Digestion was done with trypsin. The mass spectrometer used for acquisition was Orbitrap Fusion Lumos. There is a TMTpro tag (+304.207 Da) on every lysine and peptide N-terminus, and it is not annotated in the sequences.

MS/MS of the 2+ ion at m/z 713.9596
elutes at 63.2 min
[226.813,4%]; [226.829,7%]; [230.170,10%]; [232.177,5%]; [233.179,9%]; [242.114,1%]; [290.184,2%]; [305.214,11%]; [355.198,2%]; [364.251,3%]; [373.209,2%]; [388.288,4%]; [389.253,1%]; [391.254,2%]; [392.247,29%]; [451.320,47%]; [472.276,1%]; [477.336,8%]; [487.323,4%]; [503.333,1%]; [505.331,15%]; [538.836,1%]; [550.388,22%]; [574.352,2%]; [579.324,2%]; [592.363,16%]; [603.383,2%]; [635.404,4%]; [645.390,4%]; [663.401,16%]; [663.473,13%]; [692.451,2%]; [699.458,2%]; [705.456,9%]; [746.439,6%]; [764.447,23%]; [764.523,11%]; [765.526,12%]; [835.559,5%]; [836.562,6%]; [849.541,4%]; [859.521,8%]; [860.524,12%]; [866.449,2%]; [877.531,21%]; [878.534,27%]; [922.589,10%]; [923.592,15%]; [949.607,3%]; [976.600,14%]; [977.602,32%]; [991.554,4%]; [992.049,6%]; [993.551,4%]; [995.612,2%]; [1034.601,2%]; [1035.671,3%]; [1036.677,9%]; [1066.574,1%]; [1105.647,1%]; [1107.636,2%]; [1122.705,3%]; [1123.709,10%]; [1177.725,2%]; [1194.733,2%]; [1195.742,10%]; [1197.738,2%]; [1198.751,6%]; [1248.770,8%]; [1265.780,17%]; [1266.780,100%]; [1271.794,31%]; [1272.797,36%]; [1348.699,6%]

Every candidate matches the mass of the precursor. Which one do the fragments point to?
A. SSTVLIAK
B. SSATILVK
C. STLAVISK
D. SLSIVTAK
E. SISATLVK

Option E.

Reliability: very strong
Matched peaks: 305.214 [cleaved tag]; 364.251 [a1]; 373.209 [ISAT internal]; 392.247 [b1]; 451.320 [y1]; 477.336 [a2]; 487.323 [b2-H2O]; 505.331 [b2]; 550.388 [y2]; 574.352 [b3-H2O]; 592.363 [b3]; 635.404 [a4]; 645.390 [b4-H2O]; 663.401 [b4]; 663.473 [y3]; 746.439 [b5-H2O]; 764.447 [b5]; 764.523 [y4]; 835.559 [y5]; 849.541 [a6]; 859.521 [b6-H2O]; 877.531 [b6]; 922.589 [y6]; 976.600 [b7]; 1035.671 [y7]